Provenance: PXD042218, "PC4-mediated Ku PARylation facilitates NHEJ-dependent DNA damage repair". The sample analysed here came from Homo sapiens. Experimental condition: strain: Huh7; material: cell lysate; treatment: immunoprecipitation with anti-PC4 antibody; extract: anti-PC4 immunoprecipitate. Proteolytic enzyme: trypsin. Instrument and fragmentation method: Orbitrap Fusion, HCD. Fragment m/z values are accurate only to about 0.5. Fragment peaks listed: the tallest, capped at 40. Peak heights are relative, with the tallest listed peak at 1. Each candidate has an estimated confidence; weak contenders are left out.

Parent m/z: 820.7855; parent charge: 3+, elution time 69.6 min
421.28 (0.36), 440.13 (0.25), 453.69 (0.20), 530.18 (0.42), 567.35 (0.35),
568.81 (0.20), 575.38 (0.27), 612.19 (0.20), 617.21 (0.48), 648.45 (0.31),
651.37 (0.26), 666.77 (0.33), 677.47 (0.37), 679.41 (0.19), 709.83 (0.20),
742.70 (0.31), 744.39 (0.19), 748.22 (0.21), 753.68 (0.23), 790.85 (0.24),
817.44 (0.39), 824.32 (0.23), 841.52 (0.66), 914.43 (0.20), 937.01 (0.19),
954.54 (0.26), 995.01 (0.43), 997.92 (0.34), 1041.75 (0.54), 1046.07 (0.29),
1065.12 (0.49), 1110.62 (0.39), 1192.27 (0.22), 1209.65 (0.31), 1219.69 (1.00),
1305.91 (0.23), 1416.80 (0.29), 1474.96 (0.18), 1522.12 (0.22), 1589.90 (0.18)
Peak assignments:
530.18 y5
744.39 y7 +LT
841.52 y8 +P
421.28 y8^2+
954.54 y9 +L
1041.75 y10 +S
1209.65 y12 +PA
790.85 y15^2+ +KKN
997.92 y19^2+
1110.62 y22^2+ +GPA
567.35 b6
753.68 b15^2+
824.32 y8-NH3
Best hit: [-17.0265]-QEGPATQVSKKNPASLPLTQAALK (confident)
Share of listed intensity explained: 36% | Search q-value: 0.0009 | Protein: Treacle protein (TCOF1, Q13428) | Residues: 1055-1078 | Species: Homo sapiens | Order not fixed by the main ion series: Q1-E2, G3-A5, Q7-S9, K10-N12, P13-A14, L18-T19, Q20-K24